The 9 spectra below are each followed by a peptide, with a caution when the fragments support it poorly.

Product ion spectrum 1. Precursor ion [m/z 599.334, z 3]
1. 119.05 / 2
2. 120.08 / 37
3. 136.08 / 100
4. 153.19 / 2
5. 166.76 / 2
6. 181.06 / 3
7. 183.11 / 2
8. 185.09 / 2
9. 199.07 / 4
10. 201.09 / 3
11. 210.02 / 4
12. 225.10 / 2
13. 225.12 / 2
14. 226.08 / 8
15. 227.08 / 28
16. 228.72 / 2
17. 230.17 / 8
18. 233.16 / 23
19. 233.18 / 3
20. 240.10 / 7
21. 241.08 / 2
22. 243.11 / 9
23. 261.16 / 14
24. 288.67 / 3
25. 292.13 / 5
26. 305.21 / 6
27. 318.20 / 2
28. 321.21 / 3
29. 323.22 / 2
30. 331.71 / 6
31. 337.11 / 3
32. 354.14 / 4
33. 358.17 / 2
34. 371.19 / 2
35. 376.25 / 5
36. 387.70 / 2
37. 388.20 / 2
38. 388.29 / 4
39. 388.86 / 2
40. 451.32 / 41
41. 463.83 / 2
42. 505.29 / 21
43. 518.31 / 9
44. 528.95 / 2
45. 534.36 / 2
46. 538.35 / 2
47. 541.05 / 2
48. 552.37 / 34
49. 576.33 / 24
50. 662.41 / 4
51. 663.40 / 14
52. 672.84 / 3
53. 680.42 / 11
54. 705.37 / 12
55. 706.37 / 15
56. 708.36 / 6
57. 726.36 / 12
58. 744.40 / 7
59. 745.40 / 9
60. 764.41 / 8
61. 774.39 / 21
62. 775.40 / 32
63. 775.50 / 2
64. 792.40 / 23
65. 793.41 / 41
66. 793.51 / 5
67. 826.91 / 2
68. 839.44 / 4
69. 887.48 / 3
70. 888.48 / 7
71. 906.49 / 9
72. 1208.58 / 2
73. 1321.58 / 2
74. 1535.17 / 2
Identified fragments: [(451.32, "y1"), (552.37, "y2"), (680.42, "y3"), (376.25, "b1"), (505.29, "b2"), (576.33, "b3"), (705.37, "b4"), (534.36, "y2-H2O"), (662.41, "y3-H2O"), (663.40, "y3-NH3"), (331.71, "y3-H2O 2+"), (887.48, "b6-CH4SO"), (136.08, "Y immonium"), (305.21, "cleaved tag"), (706.37, "b4 M+1"), (888.48, "b6-CH4SO M+1")]
Best hit: [+304.2071]-AEAEM[+15.9949]VYQTK[+304.2071] selected as M+2
How sure: 0.90
Modified residues: a TMTpro tag on the N-terminus, oxidation on M5 and a TMTpro tag on K10 | Calculated mass: 1792.9526 Da | Residues whose order the peaks leave open: M5-Y7

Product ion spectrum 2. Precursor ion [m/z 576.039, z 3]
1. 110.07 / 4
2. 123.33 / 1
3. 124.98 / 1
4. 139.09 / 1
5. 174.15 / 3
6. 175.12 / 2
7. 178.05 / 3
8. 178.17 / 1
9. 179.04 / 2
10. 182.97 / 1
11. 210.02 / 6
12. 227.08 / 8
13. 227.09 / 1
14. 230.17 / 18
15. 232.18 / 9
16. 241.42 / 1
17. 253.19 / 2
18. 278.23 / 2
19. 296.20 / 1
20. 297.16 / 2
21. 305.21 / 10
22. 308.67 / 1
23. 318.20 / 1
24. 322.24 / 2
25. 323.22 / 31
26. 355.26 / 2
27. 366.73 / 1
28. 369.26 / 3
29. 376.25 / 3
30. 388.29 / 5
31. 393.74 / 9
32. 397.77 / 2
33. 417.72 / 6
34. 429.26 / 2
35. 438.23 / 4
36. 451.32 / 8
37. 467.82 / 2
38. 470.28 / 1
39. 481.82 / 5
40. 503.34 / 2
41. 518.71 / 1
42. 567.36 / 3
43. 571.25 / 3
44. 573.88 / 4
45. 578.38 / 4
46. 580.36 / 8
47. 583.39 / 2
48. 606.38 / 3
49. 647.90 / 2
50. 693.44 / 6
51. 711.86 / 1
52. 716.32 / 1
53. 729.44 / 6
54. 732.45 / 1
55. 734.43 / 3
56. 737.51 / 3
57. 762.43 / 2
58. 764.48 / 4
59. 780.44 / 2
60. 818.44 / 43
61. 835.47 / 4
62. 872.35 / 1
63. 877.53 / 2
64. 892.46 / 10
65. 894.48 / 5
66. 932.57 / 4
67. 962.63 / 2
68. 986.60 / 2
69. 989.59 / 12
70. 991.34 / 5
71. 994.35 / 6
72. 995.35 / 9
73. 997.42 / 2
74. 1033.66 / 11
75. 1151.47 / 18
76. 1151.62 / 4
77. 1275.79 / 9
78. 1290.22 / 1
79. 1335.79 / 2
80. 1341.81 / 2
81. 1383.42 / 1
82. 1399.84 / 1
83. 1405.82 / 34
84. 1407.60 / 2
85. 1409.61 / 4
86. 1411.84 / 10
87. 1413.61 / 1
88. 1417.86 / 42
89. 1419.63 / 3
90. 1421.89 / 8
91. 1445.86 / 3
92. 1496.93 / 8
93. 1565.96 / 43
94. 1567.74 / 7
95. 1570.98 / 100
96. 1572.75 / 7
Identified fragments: [(451.32, "y1"), (580.36, "y2"), (693.44, "y3"), (764.48, "y4"), (932.57, "y6"), (989.59, "y7"), (737.51, "b1"), (369.26, "b1 2+"), (397.77, "b2 2+"), (962.63, "b4"), (481.82, "b4 2+"), (1033.66, "b5"), (573.88, "b6 2+"), (1275.79, "b7"), (305.21, "cleaved tag")]
Best hit: [+304.2071]-K[+304.2071]GPAAIQ[+0.9840]K[+304.2071]
How sure: 0.75
Lower-ranked matches: none of these - 0.25

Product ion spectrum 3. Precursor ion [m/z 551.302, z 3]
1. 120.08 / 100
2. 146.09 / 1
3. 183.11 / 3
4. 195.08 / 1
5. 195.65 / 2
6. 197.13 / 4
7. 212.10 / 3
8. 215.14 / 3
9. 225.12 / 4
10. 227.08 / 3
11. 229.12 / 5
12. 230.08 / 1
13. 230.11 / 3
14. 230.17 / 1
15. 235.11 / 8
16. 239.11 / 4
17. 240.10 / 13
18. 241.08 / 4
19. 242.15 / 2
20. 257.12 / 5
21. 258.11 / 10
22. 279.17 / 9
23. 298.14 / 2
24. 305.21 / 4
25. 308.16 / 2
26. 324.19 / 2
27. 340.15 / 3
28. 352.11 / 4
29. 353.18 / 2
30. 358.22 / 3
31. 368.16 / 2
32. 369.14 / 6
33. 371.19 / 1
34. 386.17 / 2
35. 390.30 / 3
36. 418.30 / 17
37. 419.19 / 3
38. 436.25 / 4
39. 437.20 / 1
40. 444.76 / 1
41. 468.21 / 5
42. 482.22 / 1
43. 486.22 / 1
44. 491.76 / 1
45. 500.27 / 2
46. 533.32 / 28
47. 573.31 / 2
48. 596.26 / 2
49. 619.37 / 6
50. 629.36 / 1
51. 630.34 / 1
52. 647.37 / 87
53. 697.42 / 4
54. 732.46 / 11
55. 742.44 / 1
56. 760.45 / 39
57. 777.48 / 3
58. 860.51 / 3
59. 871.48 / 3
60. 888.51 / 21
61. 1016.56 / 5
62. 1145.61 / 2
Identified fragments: [(279.17, "y2"), (418.30, "b1"), (533.32, "b2"), (647.37, "b3"), (760.45, "b4"), (888.51, "b5"), (1016.56, "b6"), (1145.61, "b7"), (629.36, "b3-H2O"), (630.34, "b3-NH3"), (742.44, "b4-H2O"), (871.48, "b5-NH3"), (390.30, "a1"), (619.37, "a3"), (732.46, "a4"), (860.51, "a5"), (229.12, "internal ID"), (230.08, "internal DN"), (230.11, "internal QE-CO"), (240.10, "internal QE-H2O"), (242.15, "internal LQ"), (257.12, "internal QQ"), (258.11, "internal QE"), (353.18, "internal QEI-H2O"), (368.16, "internal QQE-H2O"), (371.19, "internal QEI"), (386.17, "internal QQE"), (486.22, "internal QEID"), (120.08, "F immonium"), (305.21, "cleaved tag")]
Best hit: [+304.2071]-LDNLQQEIDFL
How sure: 0.99
Modified residues: a TMTpro tag on the N-terminus | Calculated mass: 1650.8789 Da | Cleavage: one end was not made by the enzyme | Residues whose order the peaks leave open: I8-D9, F10-L11

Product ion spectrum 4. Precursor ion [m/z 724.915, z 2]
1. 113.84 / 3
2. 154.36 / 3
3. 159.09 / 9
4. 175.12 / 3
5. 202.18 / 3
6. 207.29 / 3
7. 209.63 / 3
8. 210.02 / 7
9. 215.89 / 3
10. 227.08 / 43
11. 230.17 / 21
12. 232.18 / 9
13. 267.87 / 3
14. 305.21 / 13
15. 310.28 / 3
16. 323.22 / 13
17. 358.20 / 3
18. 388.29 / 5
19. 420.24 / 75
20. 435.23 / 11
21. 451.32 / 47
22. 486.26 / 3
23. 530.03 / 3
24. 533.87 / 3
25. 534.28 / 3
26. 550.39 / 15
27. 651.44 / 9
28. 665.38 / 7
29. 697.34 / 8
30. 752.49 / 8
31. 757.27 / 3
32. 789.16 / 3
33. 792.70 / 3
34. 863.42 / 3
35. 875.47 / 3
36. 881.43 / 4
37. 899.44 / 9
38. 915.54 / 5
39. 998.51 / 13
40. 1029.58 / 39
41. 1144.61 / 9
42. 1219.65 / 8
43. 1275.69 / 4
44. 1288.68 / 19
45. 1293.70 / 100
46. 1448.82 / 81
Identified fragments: [(451.32, "y1"), (550.39, "y2"), (651.44, "y3"), (915.54, "y5"), (1029.58, "y6"), (420.24, "b1"), (534.28, "b2"), (899.44, "b5"), (998.51, "b6"), (881.43, "b5-H2O"), (1448.82, "precursor"), (305.21, "cleaved tag")]
Best hit: [+304.2071]-DNTYTVK[+304.2071]
How sure: 0.70
Lower-ranked matches: [+304.2071]-DNYTTVK[+304.2071] - 0.25

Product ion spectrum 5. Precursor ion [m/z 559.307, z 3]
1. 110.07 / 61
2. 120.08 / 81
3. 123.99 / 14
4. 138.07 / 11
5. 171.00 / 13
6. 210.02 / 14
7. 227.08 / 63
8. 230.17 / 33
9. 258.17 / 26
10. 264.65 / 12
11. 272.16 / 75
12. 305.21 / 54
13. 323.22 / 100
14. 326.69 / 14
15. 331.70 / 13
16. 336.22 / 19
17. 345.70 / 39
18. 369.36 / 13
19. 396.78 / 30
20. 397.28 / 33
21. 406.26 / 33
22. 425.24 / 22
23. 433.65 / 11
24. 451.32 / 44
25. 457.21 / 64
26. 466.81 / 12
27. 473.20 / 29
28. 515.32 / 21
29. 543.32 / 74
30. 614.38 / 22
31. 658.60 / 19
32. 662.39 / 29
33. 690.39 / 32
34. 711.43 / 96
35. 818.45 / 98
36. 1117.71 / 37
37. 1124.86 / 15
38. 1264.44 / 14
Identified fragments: [(451.32, "y1"), (614.38, "y2"), (711.43, "y3"), (406.26, "b1"), (543.32, "b2"), (272.16, "b2 2+"), (690.39, "b3"), (345.70, "b3 2+"), (818.45, "b4"), (515.32, "a2"), (662.39, "a3"), (110.07, "H immonium"), (120.08, "F immonium"), (305.21, "cleaved tag")]
Best hit: [+304.2071]-THFQM[+15.9949]PYK[+304.2071]
How sure: 0.99
Modified residues: a TMTpro tag on the N-terminus, oxidation on M5 and a TMTpro tag on K8 | Calculated mass: 1674.9049 Da | Cleavage: one end was not made by the enzyme | Residues whose order the peaks leave open: none

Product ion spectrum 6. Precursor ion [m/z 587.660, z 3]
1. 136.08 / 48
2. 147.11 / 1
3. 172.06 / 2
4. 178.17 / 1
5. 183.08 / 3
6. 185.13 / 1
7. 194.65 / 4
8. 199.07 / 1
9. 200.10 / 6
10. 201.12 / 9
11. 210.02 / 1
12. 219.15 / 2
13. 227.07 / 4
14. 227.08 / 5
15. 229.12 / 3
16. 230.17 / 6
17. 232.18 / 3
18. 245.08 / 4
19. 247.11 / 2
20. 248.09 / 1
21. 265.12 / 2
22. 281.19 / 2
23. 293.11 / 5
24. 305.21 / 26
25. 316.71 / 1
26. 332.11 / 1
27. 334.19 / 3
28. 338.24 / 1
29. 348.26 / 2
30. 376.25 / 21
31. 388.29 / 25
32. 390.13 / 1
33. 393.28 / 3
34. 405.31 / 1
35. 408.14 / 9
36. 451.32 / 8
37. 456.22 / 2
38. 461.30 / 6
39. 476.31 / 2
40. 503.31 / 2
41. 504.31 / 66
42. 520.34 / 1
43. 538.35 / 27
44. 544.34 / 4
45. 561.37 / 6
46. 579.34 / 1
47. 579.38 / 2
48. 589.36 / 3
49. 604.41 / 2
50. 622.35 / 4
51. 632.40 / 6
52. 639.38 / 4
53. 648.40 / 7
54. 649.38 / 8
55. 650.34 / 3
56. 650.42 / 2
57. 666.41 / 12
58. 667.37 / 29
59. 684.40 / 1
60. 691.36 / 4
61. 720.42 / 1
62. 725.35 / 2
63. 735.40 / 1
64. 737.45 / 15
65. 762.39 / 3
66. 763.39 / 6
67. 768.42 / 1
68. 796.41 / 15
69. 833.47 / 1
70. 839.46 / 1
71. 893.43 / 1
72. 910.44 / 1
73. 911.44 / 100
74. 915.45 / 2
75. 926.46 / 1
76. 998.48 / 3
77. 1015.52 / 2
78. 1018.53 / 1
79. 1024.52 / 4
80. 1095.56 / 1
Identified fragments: [(538.35, "y2"), (666.41, "y3"), (737.45, "y4"), (376.25, "b1"), (504.31, "b2"), (667.37, "b3"), (796.41, "b4"), (911.44, "b5"), (1024.52, "b6"), (1095.56, "b7"), (520.34, "y2-H2O"), (648.40, "y3-H2O"), (649.38, "y3-NH3"), (720.42, "y4-NH3"), (650.34, "b3-NH3"), (893.43, "b5-H2O"), (348.26, "a1"), (476.31, "a2"), (639.38, "a3"), (768.42, "a4"), (185.13, "internal IA"), (200.10, "internal AQ"), (201.12, "internal DI-CO"), (227.07, "internal ED-H2O"), (229.12, "internal DI"), (245.08, "internal ED"), (265.12, "internal YE-CO"), (293.11, "internal YE"), (390.13, "internal YED-H2O"), (408.14, "internal YED"), (561.37, "internal QK[+304.2071]"), (632.40, "internal AQK[+304.2071]"), (136.08, "Y immonium"), (305.21, "cleaved tag")]
Best hit: [+304.2071]-AQYEDIAQK[+304.2071]S
How sure: 0.99
Modified residues: a TMTpro tag on the N-terminus and a TMTpro tag on K9 | Calculated mass: 1759.9602 Da | Cleavage: one end was not made by the enzyme | Residues whose order the peaks leave open: K9-S10

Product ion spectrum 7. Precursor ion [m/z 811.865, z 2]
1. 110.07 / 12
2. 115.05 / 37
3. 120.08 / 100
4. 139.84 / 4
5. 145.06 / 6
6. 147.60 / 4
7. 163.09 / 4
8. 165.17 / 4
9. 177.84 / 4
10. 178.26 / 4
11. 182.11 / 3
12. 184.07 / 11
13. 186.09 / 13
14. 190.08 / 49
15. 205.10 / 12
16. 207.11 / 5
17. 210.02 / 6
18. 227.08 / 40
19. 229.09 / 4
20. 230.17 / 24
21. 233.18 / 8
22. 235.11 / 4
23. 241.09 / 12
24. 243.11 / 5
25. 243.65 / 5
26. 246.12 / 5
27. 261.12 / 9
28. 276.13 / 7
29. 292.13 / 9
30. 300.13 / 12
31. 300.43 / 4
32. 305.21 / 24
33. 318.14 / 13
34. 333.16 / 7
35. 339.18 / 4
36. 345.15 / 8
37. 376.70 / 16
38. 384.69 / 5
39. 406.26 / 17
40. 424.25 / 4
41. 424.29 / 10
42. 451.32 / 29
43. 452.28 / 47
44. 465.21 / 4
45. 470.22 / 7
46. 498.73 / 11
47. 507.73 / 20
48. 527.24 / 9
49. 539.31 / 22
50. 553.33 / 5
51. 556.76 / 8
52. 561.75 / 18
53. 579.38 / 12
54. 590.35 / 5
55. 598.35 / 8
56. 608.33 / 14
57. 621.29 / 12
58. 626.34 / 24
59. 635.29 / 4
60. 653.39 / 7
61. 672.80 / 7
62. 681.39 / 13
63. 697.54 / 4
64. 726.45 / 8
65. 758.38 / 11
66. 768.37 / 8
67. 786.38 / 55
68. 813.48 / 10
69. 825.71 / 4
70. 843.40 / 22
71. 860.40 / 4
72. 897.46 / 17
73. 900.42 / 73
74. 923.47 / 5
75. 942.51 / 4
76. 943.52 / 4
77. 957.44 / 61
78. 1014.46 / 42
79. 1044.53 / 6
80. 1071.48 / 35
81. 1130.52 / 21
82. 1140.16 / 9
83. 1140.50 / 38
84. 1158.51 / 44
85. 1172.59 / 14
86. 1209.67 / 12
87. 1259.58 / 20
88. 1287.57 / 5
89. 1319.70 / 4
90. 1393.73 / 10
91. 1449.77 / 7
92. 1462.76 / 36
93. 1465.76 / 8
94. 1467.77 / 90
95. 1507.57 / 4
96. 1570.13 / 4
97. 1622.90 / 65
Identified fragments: [(190.08, "y3"), (261.12, "y4"), (318.14, "y5"), (465.21, "y6"), (452.28, "b1"), (539.31, "b2"), (626.34, "b3"), (786.38, "b4"), (843.40, "b5"), (900.42, "b6"), (957.44, "b7"), (1014.46, "b8"), (1071.48, "b9"), (1158.51, "b10"), (115.05, "y2-H2O"), (243.11, "y4-H2O"), (608.33, "b3-H2O"), (768.37, "b4-H2O"), (1140.50, "b10-H2O"), (1287.57, "b11-H2O"), (424.29, "a1"), (598.35, "a3"), (758.38, "a4"), (1130.52, "a10"), (145.06, "internal GS"), (186.09, "internal GAG"), (205.10, "internal FG"), (207.11, "internal SF-CO"), (229.09, "internal GGGG"), (235.11, "internal SF"), (276.13, "internal FGA"), (292.13, "internal GSF"), (333.16, "internal FGAG"), (120.08, "F immonium"), (305.21, "cleaved tag")]
Best hit: [+304.2071]-FSSC[+57.0215]GGGGGSFGAGGG
How sure: 0.99
Modified residues: a TMTpro tag on the N-terminus and carbamidomethylation on C4 | Calculated mass: 1621.7116 Da | Cleavage: one end was not made by the enzyme | Residues whose order the peaks leave open: none

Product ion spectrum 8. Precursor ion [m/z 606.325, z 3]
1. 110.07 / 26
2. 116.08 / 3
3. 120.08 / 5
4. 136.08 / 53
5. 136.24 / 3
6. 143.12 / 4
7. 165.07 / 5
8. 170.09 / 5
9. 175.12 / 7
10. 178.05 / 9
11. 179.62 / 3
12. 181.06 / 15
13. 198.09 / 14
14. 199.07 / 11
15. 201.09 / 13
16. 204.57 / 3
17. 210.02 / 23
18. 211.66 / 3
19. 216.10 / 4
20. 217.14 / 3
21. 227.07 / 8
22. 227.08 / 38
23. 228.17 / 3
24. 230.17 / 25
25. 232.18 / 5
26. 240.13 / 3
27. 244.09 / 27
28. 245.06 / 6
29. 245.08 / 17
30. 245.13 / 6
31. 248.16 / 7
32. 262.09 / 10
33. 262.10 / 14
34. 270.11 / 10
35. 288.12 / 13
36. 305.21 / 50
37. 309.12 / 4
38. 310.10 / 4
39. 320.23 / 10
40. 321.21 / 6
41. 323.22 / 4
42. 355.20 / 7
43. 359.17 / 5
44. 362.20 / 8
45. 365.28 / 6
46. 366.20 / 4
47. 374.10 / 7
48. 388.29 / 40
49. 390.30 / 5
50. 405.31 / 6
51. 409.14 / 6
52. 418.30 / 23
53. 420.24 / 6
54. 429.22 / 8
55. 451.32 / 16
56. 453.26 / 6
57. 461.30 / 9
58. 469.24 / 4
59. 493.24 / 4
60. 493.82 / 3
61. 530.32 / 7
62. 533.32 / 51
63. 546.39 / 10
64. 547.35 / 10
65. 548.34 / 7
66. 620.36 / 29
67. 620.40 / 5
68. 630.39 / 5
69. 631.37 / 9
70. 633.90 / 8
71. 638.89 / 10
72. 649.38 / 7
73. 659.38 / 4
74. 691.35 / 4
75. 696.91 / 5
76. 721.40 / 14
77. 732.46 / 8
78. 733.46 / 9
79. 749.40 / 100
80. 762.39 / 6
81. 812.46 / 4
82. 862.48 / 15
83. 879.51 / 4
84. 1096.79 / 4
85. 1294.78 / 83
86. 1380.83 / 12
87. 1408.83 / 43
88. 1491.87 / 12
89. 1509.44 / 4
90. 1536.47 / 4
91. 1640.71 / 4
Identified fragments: [(262.10, "y2"), (409.14, "y3"), (418.30, "b1"), (533.32, "b2"), (620.36, "b3"), (749.40, "b4"), (862.48, "b5"), (1294.78, "b6"), (1408.83, "b7"), (244.09, "y2-H2O"), (245.08, "y2-NH3"), (469.24, "y5-H2O 2+"), (638.89, "b6-H2O 2+"), (1491.87, "b8-CH4SO"), (390.30, "a1"), (721.40, "a4"), (1380.83, "a7"), (305.21, "cleaved tag")]
Best hit: [+304.2071]-LDSELK[+304.2071]NM[+15.9949]QD
How sure: 0.99
Modified residues: a TMTpro tag on the N-terminus, a TMTpro tag on K6 and oxidation on M8 | Calculated mass: 1815.9534 Da | Cleavage: one end was not made by the enzyme | Residues whose order the peaks leave open: Q9-D10

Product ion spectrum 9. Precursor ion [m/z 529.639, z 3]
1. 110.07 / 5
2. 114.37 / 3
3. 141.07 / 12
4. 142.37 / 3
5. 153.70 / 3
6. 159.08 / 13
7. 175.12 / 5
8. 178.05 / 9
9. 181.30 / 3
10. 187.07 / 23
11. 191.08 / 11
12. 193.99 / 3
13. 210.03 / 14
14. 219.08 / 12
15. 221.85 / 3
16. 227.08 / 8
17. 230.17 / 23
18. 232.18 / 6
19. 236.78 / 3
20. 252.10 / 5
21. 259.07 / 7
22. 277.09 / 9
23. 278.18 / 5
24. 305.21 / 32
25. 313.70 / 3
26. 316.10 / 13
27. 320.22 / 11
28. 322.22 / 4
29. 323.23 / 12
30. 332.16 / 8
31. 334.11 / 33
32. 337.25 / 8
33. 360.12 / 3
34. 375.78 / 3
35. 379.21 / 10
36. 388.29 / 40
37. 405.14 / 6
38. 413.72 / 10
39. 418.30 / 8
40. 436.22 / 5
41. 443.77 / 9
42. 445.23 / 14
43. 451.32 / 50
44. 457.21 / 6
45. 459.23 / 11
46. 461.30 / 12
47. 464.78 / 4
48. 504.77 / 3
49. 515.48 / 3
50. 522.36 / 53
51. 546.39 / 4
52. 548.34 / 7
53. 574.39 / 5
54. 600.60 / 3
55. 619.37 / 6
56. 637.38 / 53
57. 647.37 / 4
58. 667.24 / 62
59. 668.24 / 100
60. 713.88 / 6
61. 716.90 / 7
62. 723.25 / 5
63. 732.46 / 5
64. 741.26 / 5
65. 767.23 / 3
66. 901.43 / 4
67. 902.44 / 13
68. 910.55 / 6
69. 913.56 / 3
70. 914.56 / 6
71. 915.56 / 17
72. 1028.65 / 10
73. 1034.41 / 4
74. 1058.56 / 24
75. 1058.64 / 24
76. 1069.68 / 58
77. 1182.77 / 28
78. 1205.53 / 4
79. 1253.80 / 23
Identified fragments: [(451.32, "y1"), (522.36, "y2"), (637.38, "y3"), (1069.68, "y4"), (1182.77, "y5"), (1253.80, "y6"), (187.07, "b2"), (334.11, "b3"), (405.14, "b4"), (619.37, "y3-H2O"), (316.10, "b3-H2O"), (159.08, "a2"), (332.16, "internal M[+15.9949]AL"), (732.46, "internal ALK[+304.2071]D"), (305.21, "cleaved tag")]
Best hit: GEM[+15.9949]ALK[+304.2071]DAK[+304.2071]
How sure: 0.99
Modified residues: oxidation on M3, a TMTpro tag on K6 and a TMTpro tag on K9 | Calculated mass: 1585.8995 Da | Residues whose order the peaks leave open: G1-E2

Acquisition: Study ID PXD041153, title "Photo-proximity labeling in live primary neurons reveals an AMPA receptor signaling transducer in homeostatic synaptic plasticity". This sample is of Rattus norvegicus origin. Antibody-directed photo-proximity biotinylation in live neurons, streptavidin enrichment, digestion, TMT labelling and fractionation; nanoLC C18 120 min gradient on Orbitrap Exploris 480 with FAIMS (-50/-57/-64 V), positive DDA, HCD. The protease used was trypsin. Spectrometer: Orbitrap Exploris 480. Charge deconvolution was applied to those fragments whose charge was readable.